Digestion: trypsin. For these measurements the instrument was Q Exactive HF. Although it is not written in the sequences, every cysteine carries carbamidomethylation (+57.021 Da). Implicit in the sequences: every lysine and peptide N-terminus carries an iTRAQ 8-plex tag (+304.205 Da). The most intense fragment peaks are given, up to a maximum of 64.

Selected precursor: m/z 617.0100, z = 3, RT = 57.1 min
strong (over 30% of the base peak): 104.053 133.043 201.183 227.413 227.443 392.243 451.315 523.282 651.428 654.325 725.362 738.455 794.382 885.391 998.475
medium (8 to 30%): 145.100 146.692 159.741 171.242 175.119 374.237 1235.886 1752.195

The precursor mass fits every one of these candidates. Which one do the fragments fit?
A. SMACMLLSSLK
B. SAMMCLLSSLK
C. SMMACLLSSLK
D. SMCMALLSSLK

The answer is C.

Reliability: very strong, 99%
What each peak is: 451.315 = y1 | 885.391 = b5 | 654.325 = b3 | 523.282 = b2 | 725.362 = b4 | 133.043 = imm C(cam) | 104.053 = imm M | 738.455 = y4 | 651.428 = y3 | 998.475 = b6 | 392.243 = b1